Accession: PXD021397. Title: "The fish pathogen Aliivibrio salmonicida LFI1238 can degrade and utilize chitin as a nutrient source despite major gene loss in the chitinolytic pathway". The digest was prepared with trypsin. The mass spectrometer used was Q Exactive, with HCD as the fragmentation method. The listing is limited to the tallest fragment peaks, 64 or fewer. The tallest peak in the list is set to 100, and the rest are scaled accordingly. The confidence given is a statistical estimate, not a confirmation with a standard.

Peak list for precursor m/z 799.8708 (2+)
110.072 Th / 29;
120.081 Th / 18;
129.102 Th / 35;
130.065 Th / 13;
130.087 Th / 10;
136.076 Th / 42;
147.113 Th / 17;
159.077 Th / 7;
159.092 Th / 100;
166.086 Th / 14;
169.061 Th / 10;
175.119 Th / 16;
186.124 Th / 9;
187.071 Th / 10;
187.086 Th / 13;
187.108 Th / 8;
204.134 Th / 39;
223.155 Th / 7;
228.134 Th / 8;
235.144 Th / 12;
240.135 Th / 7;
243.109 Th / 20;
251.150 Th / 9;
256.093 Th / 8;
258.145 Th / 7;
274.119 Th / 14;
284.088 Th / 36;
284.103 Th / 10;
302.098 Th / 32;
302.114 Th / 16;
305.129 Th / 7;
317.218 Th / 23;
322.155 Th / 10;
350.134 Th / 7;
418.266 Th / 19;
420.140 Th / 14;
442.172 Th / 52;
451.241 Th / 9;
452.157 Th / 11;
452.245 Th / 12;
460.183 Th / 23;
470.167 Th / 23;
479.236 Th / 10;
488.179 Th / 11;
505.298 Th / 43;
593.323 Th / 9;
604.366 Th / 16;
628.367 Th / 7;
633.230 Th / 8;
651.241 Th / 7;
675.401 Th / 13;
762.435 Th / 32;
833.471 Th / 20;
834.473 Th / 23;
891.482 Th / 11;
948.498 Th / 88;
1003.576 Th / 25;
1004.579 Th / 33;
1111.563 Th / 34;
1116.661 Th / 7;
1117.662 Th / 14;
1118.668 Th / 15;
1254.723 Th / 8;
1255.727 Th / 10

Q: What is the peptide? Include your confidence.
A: EGDWYGESAVSTLGK - 0.99

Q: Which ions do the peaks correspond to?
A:
mz,ion
129.102,y1-18
130.087,y1-17
136.076,Y immonium
147.113,y1
159.077,a2
159.092,W immonium
169.061,b2-18
186.124,y2-18
187.071,b2
187.108,y2-17
204.134,y2
240.135,internal SAV-18
258.145,internal SAV
274.119,internal DW-28
284.088,b3-18
302.098,b3
302.114,internal DW
317.218,y3
350.134,internal YGE
418.266,y4
460.183,a4
470.167,b4-18
488.179,b4
505.298,y5
604.366,y6
633.230,b5-18
651.241,b5
675.401,y7
762.435,y8
891.482,y9
948.498,y10
1111.563,y11

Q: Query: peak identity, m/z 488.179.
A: m/z 488.179: b4, the first 4 residues (EGDW), charge 1+.